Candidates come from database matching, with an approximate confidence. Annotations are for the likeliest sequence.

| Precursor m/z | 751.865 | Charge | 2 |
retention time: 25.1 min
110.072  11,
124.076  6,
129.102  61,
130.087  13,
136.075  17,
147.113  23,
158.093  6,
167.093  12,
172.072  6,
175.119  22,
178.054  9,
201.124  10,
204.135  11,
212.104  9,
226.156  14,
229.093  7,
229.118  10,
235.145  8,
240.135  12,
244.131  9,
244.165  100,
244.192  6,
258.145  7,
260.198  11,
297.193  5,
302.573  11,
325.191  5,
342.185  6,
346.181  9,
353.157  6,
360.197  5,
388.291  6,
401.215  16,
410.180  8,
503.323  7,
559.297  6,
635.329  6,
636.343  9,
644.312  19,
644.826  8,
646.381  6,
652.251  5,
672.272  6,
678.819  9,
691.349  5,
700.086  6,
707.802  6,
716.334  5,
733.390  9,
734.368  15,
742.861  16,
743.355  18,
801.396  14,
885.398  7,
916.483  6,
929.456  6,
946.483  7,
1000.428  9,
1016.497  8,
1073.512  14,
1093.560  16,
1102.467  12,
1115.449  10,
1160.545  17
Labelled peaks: y1 +K (147.113); y2 +I (260.198); y3 +K (388.291); y4 +D (503.323); y8 (946.483); y9 +F (1093.560); b3 +[Carbamidomethyl]-TNH (410.180); b5 +FD (672.272); b7 +NV (885.398); b8 +D (1000.428); b9 +D (1115.449); b11 2+ +KI (678.819); y1-H2O (129.102); y1-NH3 (130.087); y8-NH3 (929.456); precursor-H2O 2+ (742.861); precursor-NH3 2+ (743.355); H immonium (110.072)
Proposed peptide: [Carbamidomethyl]-TNHFDNVDDKIK [uncertain, 40%] or TNH[Carbamidomethyl]FDNVDDKIK [outside chance, 30%]
These differ only in where the modification sits.
Observed mass: 1501.715 Da

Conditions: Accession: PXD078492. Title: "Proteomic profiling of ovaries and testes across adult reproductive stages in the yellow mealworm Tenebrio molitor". The sample was sourced from Tenebrio molitor. The sample: material: ovary; time: 1 days post-eclosion. Digestion: trypsin. MS instrument: Q Exactive HF | fragmentation: HCD.